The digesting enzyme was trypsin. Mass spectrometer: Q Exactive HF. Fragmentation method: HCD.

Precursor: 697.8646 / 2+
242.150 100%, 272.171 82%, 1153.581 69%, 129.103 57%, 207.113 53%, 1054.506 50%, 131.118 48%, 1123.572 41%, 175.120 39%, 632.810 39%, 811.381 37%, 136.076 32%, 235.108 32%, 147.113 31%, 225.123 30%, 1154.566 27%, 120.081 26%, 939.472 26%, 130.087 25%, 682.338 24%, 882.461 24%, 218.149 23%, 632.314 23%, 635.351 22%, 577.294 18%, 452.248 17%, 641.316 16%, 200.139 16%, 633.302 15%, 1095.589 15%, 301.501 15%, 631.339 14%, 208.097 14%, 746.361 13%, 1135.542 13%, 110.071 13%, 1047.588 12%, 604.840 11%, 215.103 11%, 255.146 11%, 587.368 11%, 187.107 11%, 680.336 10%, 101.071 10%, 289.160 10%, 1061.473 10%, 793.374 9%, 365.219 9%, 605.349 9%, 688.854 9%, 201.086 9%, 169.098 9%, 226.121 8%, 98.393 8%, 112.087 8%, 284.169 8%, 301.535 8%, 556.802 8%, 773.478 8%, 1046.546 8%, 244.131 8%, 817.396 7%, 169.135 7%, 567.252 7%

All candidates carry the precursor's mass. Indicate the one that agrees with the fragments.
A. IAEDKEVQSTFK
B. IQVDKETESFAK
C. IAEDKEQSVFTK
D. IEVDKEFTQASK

B, IQVDKETESFAK.

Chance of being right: 0.99
Ions assigned: y1 +K = 147.113, y2 +A = 218.149, y3 +F = 365.219, y4 +S = 452.248, y6 +TE = 682.338, y7 +E = 811.381, y8 +K = 939.472, y9 +D = 1054.506, y10 +V = 1153.581, y10++ = 577.294, y11++ +Q = 641.316, b2 +IQ = 242.150, y1-H2O = 129.103, y1-NH3 = 130.087, y2-H2O = 200.139, y7-H2O = 793.374, y10-H2O = 1135.542, y11-H2O++ = 632.314, y11-NH3++ = 632.810, b2-NH3 = 225.123, prec-H2O++ = 688.854, int VD-CO = 187.107, int SF-CO = 207.113, int VD = 215.103, int SF = 235.108, Q immonium = 101.071, F immonium = 120.081